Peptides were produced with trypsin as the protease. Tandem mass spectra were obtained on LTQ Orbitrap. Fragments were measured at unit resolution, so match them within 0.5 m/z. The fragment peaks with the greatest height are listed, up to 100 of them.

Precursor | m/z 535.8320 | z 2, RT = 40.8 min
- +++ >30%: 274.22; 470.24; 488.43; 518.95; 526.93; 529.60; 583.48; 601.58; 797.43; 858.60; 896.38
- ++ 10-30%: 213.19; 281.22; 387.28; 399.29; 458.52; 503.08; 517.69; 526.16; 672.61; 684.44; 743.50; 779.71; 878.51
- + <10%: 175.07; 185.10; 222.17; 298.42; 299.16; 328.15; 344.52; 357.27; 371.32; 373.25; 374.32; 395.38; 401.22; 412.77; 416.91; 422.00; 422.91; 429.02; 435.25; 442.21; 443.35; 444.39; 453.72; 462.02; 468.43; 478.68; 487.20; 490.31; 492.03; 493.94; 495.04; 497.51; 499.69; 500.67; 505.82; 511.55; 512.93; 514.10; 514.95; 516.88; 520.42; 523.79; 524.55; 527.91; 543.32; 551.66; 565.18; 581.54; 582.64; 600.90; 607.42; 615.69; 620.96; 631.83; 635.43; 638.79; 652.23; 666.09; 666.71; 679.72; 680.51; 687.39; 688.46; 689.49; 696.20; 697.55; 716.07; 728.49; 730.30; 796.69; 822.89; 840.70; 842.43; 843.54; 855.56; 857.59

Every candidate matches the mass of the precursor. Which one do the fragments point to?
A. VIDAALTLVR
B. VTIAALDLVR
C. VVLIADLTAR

(A)
The b and y ion matches total 16 for A, 7 for B and 2 for C.

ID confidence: 99%
Matched peaks: 175.07 [y1+]; 185.10 [a2+]; 213.19 [b2+]; 274.22 [y2+]; 328.15 [b3+]; 371.32 [a4+]; 387.28 [y3+]; 399.29 [b4+]; 470.24 [b5+]; 488.43 [y4+]; 526.93 [parent-H2O++]; 583.48 [b6+]; 601.58 [y5+]; 672.61 [y6+]; 684.44 [b7+]; 743.50 [y7+]; 797.43 [b8+]; 858.60 [y8+]; 878.51 [b9-H2O+]; 896.38 [b9+]